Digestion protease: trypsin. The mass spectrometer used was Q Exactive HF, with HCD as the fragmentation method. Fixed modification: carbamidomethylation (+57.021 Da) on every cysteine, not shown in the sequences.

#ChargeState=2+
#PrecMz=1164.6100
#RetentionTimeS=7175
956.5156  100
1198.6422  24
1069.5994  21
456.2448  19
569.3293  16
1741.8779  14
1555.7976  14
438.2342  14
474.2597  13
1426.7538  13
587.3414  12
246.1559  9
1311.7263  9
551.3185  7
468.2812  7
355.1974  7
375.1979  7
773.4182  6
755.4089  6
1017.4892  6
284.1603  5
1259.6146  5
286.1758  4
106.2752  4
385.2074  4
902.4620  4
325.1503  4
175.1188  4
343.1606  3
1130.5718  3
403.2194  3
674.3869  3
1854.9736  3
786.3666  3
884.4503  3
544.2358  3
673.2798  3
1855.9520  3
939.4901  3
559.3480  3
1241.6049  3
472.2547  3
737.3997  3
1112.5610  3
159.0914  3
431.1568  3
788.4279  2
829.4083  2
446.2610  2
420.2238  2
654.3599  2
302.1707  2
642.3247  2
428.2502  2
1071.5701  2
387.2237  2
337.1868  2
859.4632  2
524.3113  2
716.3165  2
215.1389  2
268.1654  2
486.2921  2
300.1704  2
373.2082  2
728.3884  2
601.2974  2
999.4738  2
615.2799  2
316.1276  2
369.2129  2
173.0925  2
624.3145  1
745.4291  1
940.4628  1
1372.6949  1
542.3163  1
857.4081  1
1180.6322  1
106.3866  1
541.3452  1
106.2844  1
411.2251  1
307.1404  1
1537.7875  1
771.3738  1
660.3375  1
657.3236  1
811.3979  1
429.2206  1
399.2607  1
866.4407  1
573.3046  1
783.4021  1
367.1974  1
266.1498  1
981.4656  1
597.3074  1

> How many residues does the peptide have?
A total of 21 residues.

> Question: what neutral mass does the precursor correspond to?
2327.205 Da [(m/z − 1.00728) × 2].

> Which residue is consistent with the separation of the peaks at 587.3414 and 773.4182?
Spacing 186.0768 -> tryptophan (W), residue mass 186.0793.

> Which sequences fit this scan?
TSITALWEDIEIPANSIVEAR, 99%

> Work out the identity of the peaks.
175.1188 y(1), 246.1559 y(2), 375.1979 y(3), 674.3869 y(6), 788.4279 y(7), 859.4632 y(8), 956.5156 y(9), 1069.5994 y(10), 1198.6422 y(11), 1311.7263 y(12), 1426.7538 y(13), 1555.7976 y(14), 302.1707 b(3), 403.2194 b(4), 474.2597 b(5), 587.3414 b(6), 773.4182 b(7), 902.4620 b(8), 1017.4892 b(9), 1130.5718 b(10), 1259.6146 b(11), 1372.6949 b(12), 1741.8779 b(16), 939.4901 y(9)-NH3, 1180.6322 y(11)-H2O, 1537.7875 y(14)-H2O, 284.1603 b(3)-H2O, 385.2074 b(4)-H2O, 456.2448 b(5)-H2O, 569.3293 b(6)-H2O, 755.4089 b(7)-H2O, 884.4503 b(8)-H2O, 999.4738 b(9)-H2O, 1112.5610 b(10)-H2O, 1241.6049 b(11)-H2O, 446.2610 a(5), 559.3480 a(6), 745.4291 a(7), 173.0925 internal-TA, 215.1389 internal-IT, 268.1654 internal-ITA-H2O, 286.1758 internal-ITA, 300.1704 internal-LW, 316.1276 internal-WE, 373.2082 internal-SITA, 399.2607 internal-ITAL, 411.2251 internal-EIPA, 431.1568 internal-WED, 472.2547 internal-TALW, 159.0914 imm W

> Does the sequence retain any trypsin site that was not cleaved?
The peptide contains none.

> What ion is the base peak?
What appears at m/z 956.5156 is y(9), namely the last 9 residues (PANSIVEAR), charge 1+.

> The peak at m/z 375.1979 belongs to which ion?
For m/z 375.1979, the assignment is y(3): the last 3 residues (EAR), charge 1+.

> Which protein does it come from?
Alpha-galactosidase 1 (AGAL1, Q9FT97), residues 356 to 376; the same sequence is also encoded elsewhere (other genes: 1).